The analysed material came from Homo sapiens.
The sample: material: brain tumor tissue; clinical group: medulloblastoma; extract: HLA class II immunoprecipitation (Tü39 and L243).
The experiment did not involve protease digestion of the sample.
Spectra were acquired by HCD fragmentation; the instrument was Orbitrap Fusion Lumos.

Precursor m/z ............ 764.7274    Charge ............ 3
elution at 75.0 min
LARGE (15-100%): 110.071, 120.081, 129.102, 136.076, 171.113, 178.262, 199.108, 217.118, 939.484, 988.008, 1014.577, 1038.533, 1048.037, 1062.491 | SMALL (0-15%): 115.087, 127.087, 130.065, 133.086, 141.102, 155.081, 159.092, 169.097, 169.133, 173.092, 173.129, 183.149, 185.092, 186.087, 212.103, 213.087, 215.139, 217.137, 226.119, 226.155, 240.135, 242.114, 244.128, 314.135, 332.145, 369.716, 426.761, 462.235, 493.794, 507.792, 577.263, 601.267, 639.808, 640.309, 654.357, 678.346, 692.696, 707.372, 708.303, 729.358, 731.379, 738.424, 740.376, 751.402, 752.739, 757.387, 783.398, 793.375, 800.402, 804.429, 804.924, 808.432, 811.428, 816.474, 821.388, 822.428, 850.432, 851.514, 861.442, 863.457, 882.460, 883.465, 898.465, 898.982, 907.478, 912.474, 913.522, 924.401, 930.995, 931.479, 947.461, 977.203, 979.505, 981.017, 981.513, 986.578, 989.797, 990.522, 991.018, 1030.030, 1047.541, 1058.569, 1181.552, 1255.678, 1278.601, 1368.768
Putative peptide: TPNGVLRIYPGSLMDKAFDPT 99%
Mods: none
Matched intensity: 54%
Cleavages seen: 14 of 20
Protein: VWFA and cache domain-containing protein 1 (CACHD1, Q5VU97)
Location: 735-755
Species: Homo sapiens
Precursor neutral mass: 2291.160 Da
Order not shown by the fragments: T1-P2, G4-V5, L6-R7, G11-S12, K16-A17, P20-T21
Ion assignments:
| m/z | ion |
|---|---|
| 217.118 | y(2) |
| 136.076 | imm Y |
| 120.081 | imm F |
| 1014.577 | b(9) |
| 1038.533 | b(19)(2+) |
| 171.113 | a(2) |
| 199.108 | b(2) |
| 1048.037 | y(19)(2+) isotope |
| 212.103 | int. PN |
| 1047.541 | y(19)(2+) |
| 793.375 | y(7) |
| 991.018 | y(18)(2+) isotope |
| 332.145 | y(3) |
| 155.081 | int. PG |
| 1278.601 | y(12) |
| 185.092 | int. DP-28 |
| 369.716 | b(7)(2+) |
| 981.513 | y(18)-18(2+) |
| 462.235 | int. DKAF |
| 907.478 | b(17)(2+) |
| 924.401 | y(8) |
| 851.514 | b(8) |
| 990.522 | y(18)(2+) |
| 244.128 | int. DK |
| 127.087 | int. PG-28 |
| 601.267 | int. PGSLMD |
| 314.135 | y(3)-18 |
| 678.346 | y(6) |
| 1255.678 | b(12) |
| 1030.030 | b(19)-17(2+) |
| 912.474 | y(16)(2+) |
| 242.114 | int. PGS |
| 986.578 | a(9) |
| 213.087 | int. DP |
| 738.424 | b(7) |
| 1368.768 | b(13) |
| 898.982 | b(17)-17(2+) |
| 640.309 | y(12)(2+) isotope |
| 863.457 | b(16)-17(2+) |
| 1181.552 | y(11) |
| 507.792 | b(9)(2+) |
| 981.017 | b(18)(2+) |
| 639.808 | y(12)(2+) |